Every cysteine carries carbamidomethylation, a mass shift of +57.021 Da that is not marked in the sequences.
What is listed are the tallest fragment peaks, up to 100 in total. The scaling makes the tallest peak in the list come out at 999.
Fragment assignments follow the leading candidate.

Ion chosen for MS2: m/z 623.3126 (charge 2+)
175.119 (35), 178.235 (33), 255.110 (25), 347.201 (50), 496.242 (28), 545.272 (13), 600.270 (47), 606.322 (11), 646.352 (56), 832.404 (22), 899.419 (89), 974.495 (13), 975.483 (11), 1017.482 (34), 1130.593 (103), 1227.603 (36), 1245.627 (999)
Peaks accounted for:
  175.119 y1
  347.201 y3
  646.352 y6
  974.495 y9
  1130.593 y10
  600.270 b5
  899.419 b8
  255.110 b2-NH3
Proposed peptide: DRVNDALN[Deamidated]ATR
Confidence: 98%
Runners-up: none
Calculated mass: 1244.6109 Da
Mass error: -0.2 ppm
Matched intensity: 26%
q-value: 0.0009

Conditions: The study's record names Spodoptera frugiperda and Trichoplusia ni. Recorded for this sample: strain: High Five; material: cells; extract: tryptic peptides, high pH reversed-phase prefractionated; method: MaxQuant Andromeda peak list, HCD FTMS. enzyme=trypsin. These are deconvoluted peaks, so an ion of higher charge, the precursor included, can appear at its 1+ m/z.